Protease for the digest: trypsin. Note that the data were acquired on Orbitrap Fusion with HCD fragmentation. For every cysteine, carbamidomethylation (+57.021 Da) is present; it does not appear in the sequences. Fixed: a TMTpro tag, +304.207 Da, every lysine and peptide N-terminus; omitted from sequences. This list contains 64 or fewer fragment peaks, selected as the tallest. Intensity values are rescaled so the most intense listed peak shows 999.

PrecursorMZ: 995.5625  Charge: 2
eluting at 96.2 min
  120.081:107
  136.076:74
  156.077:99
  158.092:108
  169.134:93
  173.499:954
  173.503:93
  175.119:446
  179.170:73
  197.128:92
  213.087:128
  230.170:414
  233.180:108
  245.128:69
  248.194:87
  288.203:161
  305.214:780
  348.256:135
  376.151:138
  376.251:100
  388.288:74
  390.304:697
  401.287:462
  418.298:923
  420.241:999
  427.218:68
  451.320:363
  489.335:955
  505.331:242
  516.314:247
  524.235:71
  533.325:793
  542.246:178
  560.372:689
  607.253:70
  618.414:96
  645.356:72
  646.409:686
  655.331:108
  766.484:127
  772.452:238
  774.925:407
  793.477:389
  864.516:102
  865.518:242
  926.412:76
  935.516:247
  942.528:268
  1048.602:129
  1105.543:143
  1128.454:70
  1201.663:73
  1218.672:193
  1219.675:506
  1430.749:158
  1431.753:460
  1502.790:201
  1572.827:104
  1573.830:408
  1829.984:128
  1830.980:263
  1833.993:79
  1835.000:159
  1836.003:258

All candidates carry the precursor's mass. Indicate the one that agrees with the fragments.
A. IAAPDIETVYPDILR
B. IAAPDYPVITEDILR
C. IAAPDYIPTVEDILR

C, peptide IAAPDYIPTVEDILR.

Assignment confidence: 99%
Annotation: 175.119 -> y1; 288.203 -> y2; 401.287 -> y3; 516.314 -> y4; 645.356 -> y5; 942.528 -> y8; 1218.672 -> y10; 1430.749 -> y12; 1572.827 -> y14; 418.298 -> b1; 489.335 -> b2; 560.372 -> b3; 772.452 -> b5; 935.516 -> b6; 1048.602 -> b7; 158.092 -> y1-NH3; 390.304 -> a1; 376.151 -> int(PDY); 427.218 -> int(PTVE); 542.246 -> int(PTVED); 655.331 -> int(PTVEDI); 136.076 -> imm. Y; 305.214 -> intact tag